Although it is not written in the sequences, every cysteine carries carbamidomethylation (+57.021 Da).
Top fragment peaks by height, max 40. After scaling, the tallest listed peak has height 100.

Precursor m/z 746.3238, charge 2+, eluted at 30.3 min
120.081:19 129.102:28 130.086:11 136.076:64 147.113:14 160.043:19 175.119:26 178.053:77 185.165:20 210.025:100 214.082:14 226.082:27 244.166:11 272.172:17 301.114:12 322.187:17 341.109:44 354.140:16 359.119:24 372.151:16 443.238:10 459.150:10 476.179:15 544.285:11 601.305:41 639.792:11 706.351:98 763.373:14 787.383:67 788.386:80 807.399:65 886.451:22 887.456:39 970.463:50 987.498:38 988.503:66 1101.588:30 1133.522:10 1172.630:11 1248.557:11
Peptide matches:
#1 ENDYYTPTGEFR (99%)
Monoisotopic mass: 1490.6314 Da | Precursor error: +1.1 ppm | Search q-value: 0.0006 | Protein match: Dolichyl-diphosphooligosaccharide--protein glycosyltransferase subunit STT3A (STT3A, P46977) | Residues: 614-625 | Observed mass: 1490.633 Da
Peak assignments:
  175.119 y1
  322.187 y2
  706.351 y6
  807.399 y7
  970.463 y8
  1133.522 y9
  1248.557 y10
  359.119 b3
  226.082 b2-H2O
  341.109 b3-H2O
  120.081 imm(F)
  136.076 imm(Y)
Probably co-isolated: SSGSALTVWGTGNPR (2+, m/z 745.37): y2 272.172, y4 443.238, y5 544.285, y6 601.305, y7 787.383, y8 886.451, y9 987.498

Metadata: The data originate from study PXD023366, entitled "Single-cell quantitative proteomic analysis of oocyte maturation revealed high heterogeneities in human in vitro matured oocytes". Sample species: Homo sapiens. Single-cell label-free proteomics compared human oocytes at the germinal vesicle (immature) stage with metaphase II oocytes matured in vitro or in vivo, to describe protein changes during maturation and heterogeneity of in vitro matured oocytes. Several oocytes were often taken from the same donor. Experimental condition: material: oocyte (single cell); time: metaphase II; treatment: in vivo maturation. The protease used was trypsin. The spectra come from Q Exactive HF, and fragmentation was by HCD.